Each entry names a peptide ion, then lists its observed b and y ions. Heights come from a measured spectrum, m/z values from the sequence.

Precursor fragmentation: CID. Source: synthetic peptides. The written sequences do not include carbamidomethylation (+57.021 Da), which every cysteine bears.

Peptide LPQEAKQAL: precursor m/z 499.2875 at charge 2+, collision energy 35
203.139 38 y2
211.144 33 b2
230.150 2 y4 2+
330.190 1 y6 2+
331.198 17 y3
334.192 4 b6 2+
339.203 18 b3
394.219 36 y7 2+
398.222 64 b7 2+
433.740 182 b8 2+
442.745 999 y8 2+
459.293 55 y4
468.245 62 b4
530.330 70 y5
539.282 55 b5
659.372 78 y6
667.377 51 b6
787.431 67 y7
795.436 55 b7
866.473 36 b8
884.484 26 y8

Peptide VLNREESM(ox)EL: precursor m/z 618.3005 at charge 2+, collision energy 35
213.160 34 b2
261.145 39 y2
327.203 10 b3
371.198 2 b6 2+
408.180 57 y3
414.714 3 b7 2+
455.203 1 y7 2+
483.304 48 b4
488.232 93 b8 2+
495.212 165 y4
512.224 33 y8 2+
552.753 999 b9 2+
568.766 37 y9 2+
612.346 42 b5
624.255 1 y5
741.389 312 b6
753.297 21 y6
828.421 99 b7
909.398 19 y7
975.456 251 b8
1023.441 129 y8
1104.499 71 b9
1136.525 5 y9

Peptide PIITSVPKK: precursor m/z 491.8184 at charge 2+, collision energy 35
147.113 19 y1
211.144 322 b2
236.168 1 y4 2+
275.208 6 y2
324.228 122 b3
330.208 1 y6 2+
372.261 150 y3
386.750 30 y7 2+
418.766 15 b8 2+
425.276 75 b4
443.292 31 y8 2+
471.329 61 y4
512.308 26 b5
558.361 134 y5
611.376 69 b6
659.409 404 y6
708.429 10 b7
772.493 999 y7
836.524 44 b8
885.577 44 y8

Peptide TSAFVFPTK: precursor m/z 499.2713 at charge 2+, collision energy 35
147.113 18 y1
189.087 272 b2
248.160 16 y2
260.124 136 b3
296.179 6 y5 2+
345.213 310 y3
369.713 15 y6 2+
405.231 189 y7 2+
407.193 314 b4
448.747 42 y8 2+
492.282 865 y4
506.261 129 b5
591.350 672 y5
653.329 127 b6
738.419 645 y6
750.382 13 b7
809.456 999 y7
851.430 39 b8
896.488 56 y8

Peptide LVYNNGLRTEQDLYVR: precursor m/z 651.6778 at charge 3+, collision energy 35
213.160 28 b2
219.129 3 y3 2+
274.187 4 y2
275.671 2 y4 2+
333.184 2 y5 2+
376.223 6 b3
397.214 6 y6 2+
437.251 19 y3
465.761 7 b8 2+
490.266 10 b4
512.259 5 y8 2+
516.285 8 b9 2+
550.335 26 y4
590.309 48 y9 2+
604.309 12 b5
644.836 8 b11 2+
646.852 1 y10 2+
661.330 3 b6
665.362 24 y5
675.362 57 y11 2+
702.349 25 b12 2+
732.384 63 y12 2+
758.891 21 b13 2+
774.414 10 b7
789.405 66 y13 2+
793.420 45 y6
840.423 10 b14 2+
870.937 999 y14 2+
889.957 14 b15 2+
920.471 49 y15 2+
922.463 8 y7
930.516 9 b8
1023.511 9 y8
1031.563 3 b9
1160.606 4 b10
1179.612 1 y9
1288.664 1 b11
1292.696 1 y10
1403.691 1 b12

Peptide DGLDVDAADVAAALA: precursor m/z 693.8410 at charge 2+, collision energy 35
203.139 59 y2
274.176 22 y3
286.140 35 b3
345.213 62 y4
401.167 27 b4
416.250 76 y5
500.235 212 b5
515.319 27 y6
615.262 118 b6
630.346 172 y7
686.299 83 b7
701.383 10 y8
757.336 183 b8
772.420 62 y9
872.363 99 b9
887.447 127 y10
971.432 192 b10
986.515 37 y11
1042.469 112 b11
1101.542 24 y12
1113.506 170 b12
1184.543 999 b13
1297.627 5 b14

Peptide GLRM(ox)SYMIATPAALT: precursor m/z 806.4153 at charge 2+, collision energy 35
233.150 3 y2
304.187 5 y3
327.214 10 b3
375.224 4 y4
428.196 8 b7 2+
472.277 350 y5
474.249 12 b4
520.257 5 b9 2+
561.281 14 b5
570.781 21 b10 2+
573.324 145 y6
619.307 14 b11 2+
644.361 33 y7
654.826 118 b12 2+
690.344 472 b13 2+
721.363 13 y13 2+
724.345 74 b6
746.886 999 b14 2+
757.445 35 y8
777.905 107 y14 2+
855.385 37 b7
888.486 5 y9
968.469 99 b8
1039.506 242 b9
1051.549 2 y10
1138.581 4 y11
1140.554 803 b10
1237.607 4 b11
1285.617 9 y12
1308.644 46 b12
1379.681 49 b13
1441.718 1 y13
1492.765 2 b14

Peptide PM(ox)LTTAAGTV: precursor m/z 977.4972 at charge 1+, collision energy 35
347.193 19 y4
358.180 248 b3
418.230 33 y5
459.227 326 b4
519.277 114 y6
560.275 312 b5
620.325 526 y7
631.312 594 b6
702.349 999 b7
733.409 318 y8
759.371 366 b8
860.418 974 b9
880.444 102 y9

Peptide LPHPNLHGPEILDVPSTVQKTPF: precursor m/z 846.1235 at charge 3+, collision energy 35
263.139 124 y2
280.153 7 b5 2+
348.203 9 b3
360.208 5 y6 2+
364.187 36 y3
405.224 5 b7 2+
445.256 12 b4
454.248 17 y8 2+
482.262 19 b9 2+
492.282 28 y4
502.774 70 y9 2+
546.783 41 b10 2+
552.308 41 y10 2+
603.325 86 b11 2+
620.340 43 y5
659.867 50 b12 2+
666.364 43 y12 2+
672.383 34 b6
717.380 250 b13 2+
719.409 80 y6
766.915 834 b14 2+
787.427 18 y14 2+
809.442 127 b7
815.441 140 b15 2+
820.456 89 y7
835.954 28 y15 2+
858.957 10 b16 2+
864.464 5 y16 2+
907.488 32 y8
909.481 81 b17 2+
959.015 144 b18 2+
989.536 18 y18 2+
1004.541 453 y9
1023.044 63 b19 2+
1046.557 34 y19 2+
1087.092 62 b20 2+
1092.558 17 b10
1095.084 43 y20 2+
1103.609 46 y10
1137.616 999 b21 2+
1163.613 40 y21 2+
1186.142 42 b22 2+
1205.643 23 b11
1218.636 36 y11
1318.727 14 b12
1331.721 10 y12
1433.754 18 b13
1444.805 8 y13
1532.822 23 b14